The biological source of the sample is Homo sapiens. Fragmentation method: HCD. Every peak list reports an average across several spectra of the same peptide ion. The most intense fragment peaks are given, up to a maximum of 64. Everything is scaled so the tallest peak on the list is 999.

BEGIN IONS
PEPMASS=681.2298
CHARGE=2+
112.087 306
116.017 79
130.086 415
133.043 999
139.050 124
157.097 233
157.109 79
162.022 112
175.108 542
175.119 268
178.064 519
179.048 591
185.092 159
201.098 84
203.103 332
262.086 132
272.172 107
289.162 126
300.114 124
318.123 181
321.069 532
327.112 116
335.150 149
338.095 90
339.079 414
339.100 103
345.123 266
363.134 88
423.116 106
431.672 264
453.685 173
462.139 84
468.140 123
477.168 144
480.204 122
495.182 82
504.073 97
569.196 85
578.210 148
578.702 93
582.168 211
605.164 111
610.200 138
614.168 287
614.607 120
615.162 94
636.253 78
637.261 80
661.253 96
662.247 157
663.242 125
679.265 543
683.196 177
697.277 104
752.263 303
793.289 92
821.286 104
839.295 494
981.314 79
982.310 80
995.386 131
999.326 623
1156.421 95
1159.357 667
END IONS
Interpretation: TTC(+57.02)C(+57.02)RPSC(+57.02)C(+57.02)C(+57.02), probability 0.99
PTMs: carbamidomethylation on C3, carbamidomethylation on C4, carbamidomethylation on C8, carbamidomethylation on C9 and carbamidomethylation on C10
Monoisotopic mass: 1360.4451 Da
Matched intensity: 55%
From protein: Keratin-associated protein 9-1 (KRTAP9-1, A8MXZ3)
Residues: 227-236
Stretches of unproven order: P6-C8
Assigned peaks: immonium C(cam) at 133.043 | y8 at 1159.357 | y7 at 999.326 | y1 at 179.048 | b5 at 679.265 | a2 at 175.108 | y2-18 at 321.069 | y6 at 839.295 | y2 at 339.079 | b2 at 203.103 | immonium R-17 at 112.087 | b3-18 at 345.123 | y5 at 683.196 | b2-18 at 185.092 | int TC(+57.02)C(+57.02)R at 578.210 | int C(+57.02)C(+57.02)R at 477.168 | int TC(+57.02) at 262.086 | y6-18 at 821.286 | b5-18 at 661.253 | b3 at 363.134 | y7-18 13C at 982.310 | y7-18 at 981.314